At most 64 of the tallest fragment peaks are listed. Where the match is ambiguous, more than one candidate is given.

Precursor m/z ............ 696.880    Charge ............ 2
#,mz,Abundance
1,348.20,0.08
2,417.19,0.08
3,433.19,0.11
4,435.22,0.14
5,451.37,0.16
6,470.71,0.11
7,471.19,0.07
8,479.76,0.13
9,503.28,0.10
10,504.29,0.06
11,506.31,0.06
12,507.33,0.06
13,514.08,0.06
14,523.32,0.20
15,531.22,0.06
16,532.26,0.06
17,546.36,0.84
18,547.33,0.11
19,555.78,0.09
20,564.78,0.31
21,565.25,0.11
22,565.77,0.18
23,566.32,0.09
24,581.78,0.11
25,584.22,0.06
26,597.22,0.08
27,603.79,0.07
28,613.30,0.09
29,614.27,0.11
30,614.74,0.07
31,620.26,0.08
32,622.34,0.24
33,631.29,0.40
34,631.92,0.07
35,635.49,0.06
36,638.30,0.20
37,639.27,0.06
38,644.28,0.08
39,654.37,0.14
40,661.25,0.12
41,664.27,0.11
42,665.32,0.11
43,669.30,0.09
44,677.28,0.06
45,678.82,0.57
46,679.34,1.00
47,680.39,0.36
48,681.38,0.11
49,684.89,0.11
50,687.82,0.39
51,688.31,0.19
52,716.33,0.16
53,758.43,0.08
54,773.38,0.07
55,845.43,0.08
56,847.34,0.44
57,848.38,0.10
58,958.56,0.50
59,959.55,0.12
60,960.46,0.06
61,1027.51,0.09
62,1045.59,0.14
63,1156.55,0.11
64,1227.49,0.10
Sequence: (tmtpro)-QIPDSLSTDL (99%)
Formula: C54[13C]7H102N12[15N]2O22
Bonds covered: 6 of 9
Neutral mass: 1391.745 Da
Order not shown by the fragments: P3-D4, T8-L10
Marked peaks: b2 546.36, b6 958.56, y8 847.34, precursor-H2O++ 687.82, b7 1045.59, y4 435.22, b6 isotope 959.55, b2 isotope 547.33, b1 433.19, y8 isotope 848.38, b7-H2O 1027.51, y3 348.20, y4-H2O 417.19, b4 758.43, b5 845.43

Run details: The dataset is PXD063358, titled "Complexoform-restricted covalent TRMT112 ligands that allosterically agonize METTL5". Sample source (organism): Homo sapiens. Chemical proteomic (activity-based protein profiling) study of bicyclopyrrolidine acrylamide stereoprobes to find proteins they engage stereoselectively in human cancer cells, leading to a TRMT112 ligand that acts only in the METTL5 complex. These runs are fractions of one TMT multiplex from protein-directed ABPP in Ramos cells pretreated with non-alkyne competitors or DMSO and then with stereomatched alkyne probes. The sample: strain: Ramos; material: cells; extract: streptavidin enrichment of probe-labelled proteins (protein-directed ABPP); method: TMT multiplex, MS3, Orbitrap; multiplexed conditions: DMSO or competitors FWG-1A, FWG-1B, FWG-2A, FWG-2B (50 µM, 3 h) followed by alkyne probes FWG-3A, FWG-3B, FWG-4A, FWG-4B (10 µM, 1 h); fraction: 04. Proteins were subjected to digestion with trypsin. Fragmentation | CID. Fragment tolerance: 0.5 m/z.